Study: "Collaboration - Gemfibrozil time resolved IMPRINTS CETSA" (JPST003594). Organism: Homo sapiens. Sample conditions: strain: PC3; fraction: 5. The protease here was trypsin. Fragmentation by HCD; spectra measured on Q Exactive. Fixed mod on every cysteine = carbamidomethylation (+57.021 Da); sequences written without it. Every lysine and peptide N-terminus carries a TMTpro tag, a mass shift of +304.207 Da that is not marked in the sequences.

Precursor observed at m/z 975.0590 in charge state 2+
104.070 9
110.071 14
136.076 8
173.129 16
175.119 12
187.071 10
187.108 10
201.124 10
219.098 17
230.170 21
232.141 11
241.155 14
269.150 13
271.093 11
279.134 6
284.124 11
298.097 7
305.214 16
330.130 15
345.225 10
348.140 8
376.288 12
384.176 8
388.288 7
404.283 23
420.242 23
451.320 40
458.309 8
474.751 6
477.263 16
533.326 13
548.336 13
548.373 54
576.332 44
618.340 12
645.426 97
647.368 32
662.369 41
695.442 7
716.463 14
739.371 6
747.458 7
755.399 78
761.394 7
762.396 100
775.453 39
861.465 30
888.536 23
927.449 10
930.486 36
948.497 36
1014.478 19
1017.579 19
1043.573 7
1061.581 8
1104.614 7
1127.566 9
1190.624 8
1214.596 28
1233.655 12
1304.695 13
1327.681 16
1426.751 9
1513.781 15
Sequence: VEELIESEAPPK
Assignment confidence: firm
Competing matches: -
Backbone bonds with an ion: 11 of 11; Protein match: Protein ARK2N (ARK2N, Q96B23); Position in protein: 10-21; Organism: Homo sapiens; Precursor neutral mass: 1948.103 Da; Residues whose order the peaks leave open: none
Peaks accounted for: 305.214 whole tag, 376.288 a1, 404.283 b1, 451.320 y1, 533.326 b2, 548.373 y2, 645.426 y3, 662.369 b3, 716.463 y4, 747.458 a4, 775.453 b4, 888.536 b5, 1017.579 b6, 1043.573 y7-H2O, 1061.581 y7, 1104.614 b7, 1233.655 b8, 1304.695 b9